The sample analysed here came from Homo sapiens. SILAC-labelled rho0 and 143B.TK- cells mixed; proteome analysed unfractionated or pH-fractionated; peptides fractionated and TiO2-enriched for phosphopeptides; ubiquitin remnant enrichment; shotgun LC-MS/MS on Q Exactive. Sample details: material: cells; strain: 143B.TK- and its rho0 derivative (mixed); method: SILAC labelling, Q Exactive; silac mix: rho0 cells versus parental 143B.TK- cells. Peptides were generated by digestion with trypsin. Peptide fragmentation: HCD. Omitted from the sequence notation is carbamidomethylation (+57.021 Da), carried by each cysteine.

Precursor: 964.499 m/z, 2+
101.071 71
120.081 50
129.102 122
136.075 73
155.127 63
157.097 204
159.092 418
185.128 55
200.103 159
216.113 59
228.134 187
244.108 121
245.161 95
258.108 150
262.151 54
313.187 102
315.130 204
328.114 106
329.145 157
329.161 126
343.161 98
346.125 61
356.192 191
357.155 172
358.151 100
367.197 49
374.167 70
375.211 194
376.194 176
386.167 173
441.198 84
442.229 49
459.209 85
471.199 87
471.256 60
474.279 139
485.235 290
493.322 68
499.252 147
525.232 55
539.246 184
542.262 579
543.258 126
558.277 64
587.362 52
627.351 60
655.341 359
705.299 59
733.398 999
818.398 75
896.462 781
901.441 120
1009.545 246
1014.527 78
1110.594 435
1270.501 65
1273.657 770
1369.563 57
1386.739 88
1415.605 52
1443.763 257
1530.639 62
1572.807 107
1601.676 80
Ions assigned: [(262.151, "y2"), (376.194, "y3"), (733.398, "y6"), (896.462, "y7"), (1009.545, "y8"), (1110.594, "y9"), (1273.657, "y10"), (1386.739, "y11"), (1443.763, "y12"), (1572.807, "y13"), (157.097, "b1"), (228.134, "b2"), (356.192, "b3"), (485.235, "b4"), (542.262, "b5"), (655.341, "b6"), (818.398, "b7"), (525.232, "b5-NH3"), (901.441, "b8-H2O"), (1014.527, "b9-H2O"), (129.102, "a1"), (200.103, "internal AQ"), (258.108, "internal QE"), (315.130, "internal QEG"), (329.145, "internal AQE"), (386.167, "internal AQEG"), (101.071, "immonium Q"), (120.081, "immonium F"), (136.075, "immonium Y")]
Interpretation: [Carbamyl]-LAQEGIYTLYPFINSR
ID confidence: 99%
Modifications: carbamylation on the N-terminus
Formula: C89H134N22O26
Share of listed intensity explained: 68%
Cleavages seen: 12 of 15
Protein match: RNA cytosine C(5)-methyltransferase NSUN2 (NSUN2, Q08J23)
Residues: 603-618
Observed mass: 1926.983 Da
Order not fixed by the main ion series: P11-I13, S15-R16